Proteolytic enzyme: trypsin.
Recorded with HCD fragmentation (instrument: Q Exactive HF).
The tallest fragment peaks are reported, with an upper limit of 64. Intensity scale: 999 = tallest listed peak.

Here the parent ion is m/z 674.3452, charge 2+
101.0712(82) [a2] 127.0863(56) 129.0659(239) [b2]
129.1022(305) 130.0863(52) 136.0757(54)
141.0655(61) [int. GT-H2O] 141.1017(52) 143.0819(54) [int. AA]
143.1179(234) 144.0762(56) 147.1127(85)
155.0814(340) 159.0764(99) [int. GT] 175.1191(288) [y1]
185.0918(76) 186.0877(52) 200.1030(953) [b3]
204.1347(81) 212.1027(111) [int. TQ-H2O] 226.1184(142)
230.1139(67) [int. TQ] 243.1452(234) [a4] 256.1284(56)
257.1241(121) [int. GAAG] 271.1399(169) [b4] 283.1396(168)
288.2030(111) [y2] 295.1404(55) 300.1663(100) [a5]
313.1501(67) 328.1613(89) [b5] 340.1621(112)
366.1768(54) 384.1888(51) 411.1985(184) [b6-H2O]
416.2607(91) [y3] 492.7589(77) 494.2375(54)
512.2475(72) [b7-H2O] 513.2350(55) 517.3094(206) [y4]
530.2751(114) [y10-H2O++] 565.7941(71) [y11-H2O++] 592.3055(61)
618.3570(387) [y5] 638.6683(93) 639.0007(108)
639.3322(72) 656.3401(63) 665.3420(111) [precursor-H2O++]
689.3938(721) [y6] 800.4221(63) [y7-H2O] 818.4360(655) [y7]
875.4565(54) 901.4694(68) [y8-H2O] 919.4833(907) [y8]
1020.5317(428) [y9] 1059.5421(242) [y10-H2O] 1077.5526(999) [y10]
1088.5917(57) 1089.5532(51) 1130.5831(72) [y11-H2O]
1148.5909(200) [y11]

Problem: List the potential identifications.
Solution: AGAAGTTEATTQLR
Confidence in the match: confident

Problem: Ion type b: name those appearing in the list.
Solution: b2, b3, b4 and b5.

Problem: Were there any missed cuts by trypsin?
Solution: Count: 0.